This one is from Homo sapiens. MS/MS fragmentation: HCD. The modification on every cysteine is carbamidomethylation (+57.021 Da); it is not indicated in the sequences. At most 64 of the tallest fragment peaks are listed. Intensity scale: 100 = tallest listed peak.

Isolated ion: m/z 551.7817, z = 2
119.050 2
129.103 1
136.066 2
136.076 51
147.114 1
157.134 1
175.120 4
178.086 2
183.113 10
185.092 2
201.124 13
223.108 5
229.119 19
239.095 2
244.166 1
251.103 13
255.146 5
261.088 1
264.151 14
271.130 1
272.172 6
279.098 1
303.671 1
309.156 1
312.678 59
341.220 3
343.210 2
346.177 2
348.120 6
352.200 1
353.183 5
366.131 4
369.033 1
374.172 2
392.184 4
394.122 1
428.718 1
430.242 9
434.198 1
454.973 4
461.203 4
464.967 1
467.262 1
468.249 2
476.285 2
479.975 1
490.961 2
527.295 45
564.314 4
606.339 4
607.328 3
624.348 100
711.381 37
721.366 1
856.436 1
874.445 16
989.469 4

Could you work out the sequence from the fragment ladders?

Taking the precursor at m/z 551.7817 with its charge of 2+, we get a neutral mass of 1101.549 Da.

y ladder (C-terminus first), start = water + proton (19.018):
y1 175.120: +156.102 = R
y2 272.172: +97.052 = P
y3 343.210: +71.038 = A
y4 430.242: +87.032 = S
y5 527.295: +97.053 = P
y6 624.348: +97.053 = P
y7 711.381: +87.033 = S
y8 874.445: +163.064 = Y
y9 989.469: +115.024 = D
MH+ minus the last y ion: 113.09 = L/I

b series | from N-terminus | start H+ (1.007):
b2 229.119: +228.112 = maybe D + L/I, or E + V, or M + P; order not shown
b3 392.184: +163.065 = Y

The match is LDYSPPSAPR (calculated mass 1101.545 Da). The steps do not tell L from I, so the letters chosen there are not shown by the ladders.

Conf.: very high, 99%
Peaks accounted for:
175.12	y1
272.17	y2
343.21	y3
430.24	y4
527.30	y5
264.15	y5 2+
624.35	y6
312.68	y6 2+
711.38	y7
874.45	y8
989.47	y9
229.12	b2
392.18	b3
255.15	y2-NH3
606.34	y6-H2O
303.67	y6-H2O 2+
856.44	y8-H2O
428.72	y8-H2O 2+
374.17	b3-H2O
461.20	b4-H2O
201.12	a2
185.09	internal SP
223.11	internal YS-CO
251.10	internal YS
279.10	internal DY
348.12	internal DYS-H2O
353.18	internal PPSA
366.13	internal DYS
136.08	Imm-Y